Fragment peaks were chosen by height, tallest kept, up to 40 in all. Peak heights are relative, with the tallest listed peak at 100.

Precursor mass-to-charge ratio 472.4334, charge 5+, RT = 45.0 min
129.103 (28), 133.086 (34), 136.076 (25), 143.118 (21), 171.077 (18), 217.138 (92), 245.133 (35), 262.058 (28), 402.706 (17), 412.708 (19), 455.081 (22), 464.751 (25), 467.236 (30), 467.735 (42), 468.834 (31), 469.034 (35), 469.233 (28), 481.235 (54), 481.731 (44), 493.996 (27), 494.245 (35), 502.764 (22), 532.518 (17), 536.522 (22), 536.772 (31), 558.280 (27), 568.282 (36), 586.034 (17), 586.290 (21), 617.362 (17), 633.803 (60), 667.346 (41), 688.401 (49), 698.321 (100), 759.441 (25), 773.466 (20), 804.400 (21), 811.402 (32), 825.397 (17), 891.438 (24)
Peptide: QSGIGRENHLMMLSHYQQTK
Confidence: 0.90
Alternative assignments: none close
Chemical formula: C99H160N32O31S2; Calculated mass: 2357.1369 Da; Mass error: -2.6 ppm; Cleavages seen: 6 of 19; Measured neutral mass: 2357.131 Da; Order not fixed by the main ion series: Q1-L10, Y16-K20
Fragment annotation:
667.346: y(5)
804.400: y(6) +H
402.706: y(6) 2+
891.438: y(7) +S
502.764: y(8) 2+ +L
568.282: y(9) 2+ +M
633.803: y(10) 2+ +M
129.103: y(1)-H2O
494.245: y(8)-NH3 2+
825.397: b(8)-NH3
412.708: b(8)-H2O 2+
481.235: b(9)-H2O 2+
481.731: b(9)-NH3 2+
468.834: prec-H2O 5+
469.034: prec-NH3 5+
136.076: Imm-Y
469.233: prec-NH3 5+ 13C

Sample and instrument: Proteins were cut into peptides with trypsin. Acquisition details: instrument Q Exactive, fragmentation HCD.